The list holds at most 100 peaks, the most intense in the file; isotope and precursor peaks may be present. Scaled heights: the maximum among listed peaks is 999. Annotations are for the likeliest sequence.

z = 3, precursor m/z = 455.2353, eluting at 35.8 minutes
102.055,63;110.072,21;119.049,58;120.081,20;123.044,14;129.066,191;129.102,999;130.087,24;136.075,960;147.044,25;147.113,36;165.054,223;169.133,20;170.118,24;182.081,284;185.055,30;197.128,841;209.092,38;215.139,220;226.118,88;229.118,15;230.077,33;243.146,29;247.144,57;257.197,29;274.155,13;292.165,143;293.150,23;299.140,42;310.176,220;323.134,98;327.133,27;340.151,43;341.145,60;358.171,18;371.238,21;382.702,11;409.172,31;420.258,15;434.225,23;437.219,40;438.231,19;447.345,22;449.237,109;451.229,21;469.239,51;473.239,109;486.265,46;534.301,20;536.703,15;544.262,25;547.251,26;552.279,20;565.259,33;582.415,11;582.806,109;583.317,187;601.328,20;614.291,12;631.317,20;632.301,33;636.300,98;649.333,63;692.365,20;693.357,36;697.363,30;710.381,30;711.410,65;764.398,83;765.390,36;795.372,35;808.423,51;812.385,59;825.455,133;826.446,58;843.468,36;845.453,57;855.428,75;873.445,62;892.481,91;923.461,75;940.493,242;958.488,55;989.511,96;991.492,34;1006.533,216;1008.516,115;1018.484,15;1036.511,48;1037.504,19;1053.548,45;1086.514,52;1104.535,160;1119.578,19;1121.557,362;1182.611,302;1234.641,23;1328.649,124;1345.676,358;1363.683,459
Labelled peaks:
182.081 y1
310.176 y2
473.239 y3
636.300 y4
764.398 y5
382.702 y5^2
892.481 y6
1006.533 y7
1121.557 y8
1234.641 y9
1182.611 b9
292.165 y2-H2O
293.150 y2-NH3
438.231 y6-NH3^2
989.511 y7-NH3
1104.535 y8-NH3
552.279 y8-H2O^2
340.151 b3-H2O
710.381 b6-H2O
873.445 b7-H2O
1036.511 b8-H2O
582.806 b9-H2O^2
102.055 a1
215.139 a2
1363.683 precursor
358.171 internal-DNK
371.238 internal-NKK
420.258 internal-KKY
486.265 internal-DNKK
534.301 internal-NKKY
136.075 Imm-Y
Ranking:
1) EIDNKKYYKY (0.99)
PTMs: none
Formula: C64H94N14O19
Calculated monoisotopic mass: 1362.6820 Da
Bonds covered: 9 of 9
Protein: Ribonuclease H2 subunit B (RNASEH2B, Q5TBB1)
Residues: 149-158
Taxon: Homo sapiens

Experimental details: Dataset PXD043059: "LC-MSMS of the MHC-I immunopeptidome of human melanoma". Taxonomy: Homo sapiens. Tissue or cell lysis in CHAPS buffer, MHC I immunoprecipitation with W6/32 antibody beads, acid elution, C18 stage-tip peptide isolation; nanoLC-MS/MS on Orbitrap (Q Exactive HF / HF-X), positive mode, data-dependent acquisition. Sample details: extract: MHC class I immunoprecipitated peptides. These peptides were analyzed without prior protease digestion.